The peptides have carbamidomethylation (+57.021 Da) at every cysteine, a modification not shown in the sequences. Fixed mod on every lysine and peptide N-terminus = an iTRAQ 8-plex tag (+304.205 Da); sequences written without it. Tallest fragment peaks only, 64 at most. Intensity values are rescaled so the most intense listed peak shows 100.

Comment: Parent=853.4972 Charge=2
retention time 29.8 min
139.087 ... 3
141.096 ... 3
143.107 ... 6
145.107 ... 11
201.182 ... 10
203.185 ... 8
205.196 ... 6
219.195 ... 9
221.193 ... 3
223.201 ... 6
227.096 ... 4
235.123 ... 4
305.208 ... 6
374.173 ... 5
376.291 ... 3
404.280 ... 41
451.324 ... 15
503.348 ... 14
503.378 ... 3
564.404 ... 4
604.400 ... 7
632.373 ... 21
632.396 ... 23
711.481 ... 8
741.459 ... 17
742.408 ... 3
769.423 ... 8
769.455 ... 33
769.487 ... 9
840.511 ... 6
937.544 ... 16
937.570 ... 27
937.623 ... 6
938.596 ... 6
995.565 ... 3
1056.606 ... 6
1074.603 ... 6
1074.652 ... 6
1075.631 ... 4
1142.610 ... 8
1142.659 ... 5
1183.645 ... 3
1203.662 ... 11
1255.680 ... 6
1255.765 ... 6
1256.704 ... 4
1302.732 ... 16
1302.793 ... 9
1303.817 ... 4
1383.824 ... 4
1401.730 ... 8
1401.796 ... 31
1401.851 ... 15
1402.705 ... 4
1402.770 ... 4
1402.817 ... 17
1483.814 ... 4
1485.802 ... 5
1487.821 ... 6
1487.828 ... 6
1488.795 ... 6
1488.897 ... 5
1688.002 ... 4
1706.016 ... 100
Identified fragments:
374.17,int. PEF
376.29,a1
404.28,b1
451.32,y1
503.35,b2
564.40,y2
604.40,a3
632.40,b3
711.48,y3
741.46,a4
769.46,b4
840.51,y4
937.57,y5
995.57,b6
1056.61,y6-H2O
1142.61,b7
1203.66,y7
1255.68,b8
1302.73,y8
1706.02,prec
Match: VVEHPEFLK (strong)
Elemental formula: C66[13C]14H128N18[15N]2O20 | Calculated mass: 1705.0024 Da | Matched intensity: 53% | Bonds covered: 8 of 8 | Measured neutral mass: 1704.980 Da | Residues whose order the peaks leave open: none

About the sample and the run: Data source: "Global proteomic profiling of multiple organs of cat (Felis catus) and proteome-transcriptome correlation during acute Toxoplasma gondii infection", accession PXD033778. Organism(s): Felis catus. Experimental condition: time: 7 days post-infection. Enzyme: trypsin. Mass spectrometer used: TripleTOF 5600.